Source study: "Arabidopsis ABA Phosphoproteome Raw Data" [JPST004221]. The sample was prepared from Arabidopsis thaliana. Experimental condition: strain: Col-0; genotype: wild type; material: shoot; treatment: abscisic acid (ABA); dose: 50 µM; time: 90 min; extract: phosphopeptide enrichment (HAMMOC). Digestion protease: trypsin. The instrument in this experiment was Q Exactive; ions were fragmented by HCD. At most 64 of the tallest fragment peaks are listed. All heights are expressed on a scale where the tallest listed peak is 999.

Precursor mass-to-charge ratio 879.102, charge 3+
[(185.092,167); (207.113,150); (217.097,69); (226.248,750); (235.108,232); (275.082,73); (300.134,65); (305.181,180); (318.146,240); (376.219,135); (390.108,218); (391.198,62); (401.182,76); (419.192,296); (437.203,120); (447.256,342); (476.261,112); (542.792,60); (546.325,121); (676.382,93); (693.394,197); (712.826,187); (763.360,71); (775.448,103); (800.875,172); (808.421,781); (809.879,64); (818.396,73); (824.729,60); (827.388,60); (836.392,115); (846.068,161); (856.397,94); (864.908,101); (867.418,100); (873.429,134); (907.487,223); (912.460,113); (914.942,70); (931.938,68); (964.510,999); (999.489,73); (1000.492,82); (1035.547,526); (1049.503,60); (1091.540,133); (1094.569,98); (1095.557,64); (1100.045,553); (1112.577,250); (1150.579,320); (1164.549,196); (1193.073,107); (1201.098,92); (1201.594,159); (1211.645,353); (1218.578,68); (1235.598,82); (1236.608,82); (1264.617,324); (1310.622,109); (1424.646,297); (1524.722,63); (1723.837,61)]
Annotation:
- 964.510: y10
- 808.421: y8
- 1100.045: y22^2
- 1035.547: y11
- 1211.645: b12
- 447.256: y5
- 1264.617: y13
- 1150.579: y12
- 1424.646: y14
- 419.192: b4-18
- 1112.577: b11
- 318.146: b3-18
- 235.108: b2
- 907.487: y9
- 390.108: int C[Carbamidomethyl]ND
- 693.394: y7
- 712.826: y14^2
- 305.181: y3
- 800.875: b15^2
- 1201.594: y24^2 isotope
- 207.113: a2
- 376.219: y4
- 873.429: precursor-17^3
- 1091.540: y22-17^2
- 546.325: y6
- 437.203: b4
- 836.392: b16^2
- 912.460: b9
- 476.261: int PAGHI
- 864.908: b17^2
- 1094.569: b11-18
- 856.397: b17-17^2
- 1201.098: y24^2
- 1000.492: b10 isotope
- 1235.598: y25-18^2
- 275.082: int C[Carbamidomethyl]N
- 999.489: b10
- 217.097: b2-18
- 1723.837: y17
- 827.388: b16-18^2
Interpretation: FSTTPAGHISIVC[Carbamidomethyl]NDAGVDFVAASAK
Match confidence: 0.99
Formula: C115H179N31O38S | Calculated monoisotopic mass: 2634.2748 Da | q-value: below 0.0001 | Precursor neutral mass: 2634.284 Da